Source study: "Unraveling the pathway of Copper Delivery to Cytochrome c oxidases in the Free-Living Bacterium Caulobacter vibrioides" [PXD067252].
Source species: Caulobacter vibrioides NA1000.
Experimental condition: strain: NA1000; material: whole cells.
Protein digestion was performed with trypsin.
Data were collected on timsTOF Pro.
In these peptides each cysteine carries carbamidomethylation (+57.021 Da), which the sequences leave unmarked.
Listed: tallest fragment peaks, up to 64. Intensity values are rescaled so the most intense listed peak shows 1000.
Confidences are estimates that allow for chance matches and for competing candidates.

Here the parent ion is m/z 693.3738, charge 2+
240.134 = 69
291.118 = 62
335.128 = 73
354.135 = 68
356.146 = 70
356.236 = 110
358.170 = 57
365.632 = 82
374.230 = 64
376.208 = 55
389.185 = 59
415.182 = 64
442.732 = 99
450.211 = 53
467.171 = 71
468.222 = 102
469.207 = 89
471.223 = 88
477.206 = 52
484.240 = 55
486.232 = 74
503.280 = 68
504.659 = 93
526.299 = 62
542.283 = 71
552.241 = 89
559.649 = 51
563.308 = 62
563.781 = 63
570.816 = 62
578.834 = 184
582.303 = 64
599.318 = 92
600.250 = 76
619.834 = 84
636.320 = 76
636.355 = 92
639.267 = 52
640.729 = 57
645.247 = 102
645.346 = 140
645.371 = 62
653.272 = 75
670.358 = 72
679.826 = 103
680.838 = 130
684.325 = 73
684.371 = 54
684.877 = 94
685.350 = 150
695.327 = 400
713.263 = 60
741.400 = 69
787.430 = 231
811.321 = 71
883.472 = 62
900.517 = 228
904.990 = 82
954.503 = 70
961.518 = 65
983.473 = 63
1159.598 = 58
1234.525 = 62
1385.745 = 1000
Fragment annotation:
  503.280 y5
  645.346 y7 +AA
  787.430 y9 +AA
  900.517 y10 +L
  578.834 y12^2 +KQ
  636.355 y13^2 +D
  358.170 b3 +NDK
  486.232 b4 +Q
  599.318 b5 +L
  670.358 b6 +A
  741.400 b7 +A
  883.472 b9 +AA
  954.503 b10 +A
  468.222 b4-H2O
  469.207 b4-NH3
  684.371 parent-H2O^2
  1385.745 parent
Call: NDKQLAAAAAVADK
How sure: confident
Mods: none | Calculated mass: 1384.7310 Da | Mass error: +1.4 ppm | Bonds covered: 9 of 13 | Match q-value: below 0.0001 | Species: Caulobacter vibrioides | Order not shown by the fragments: V11-K14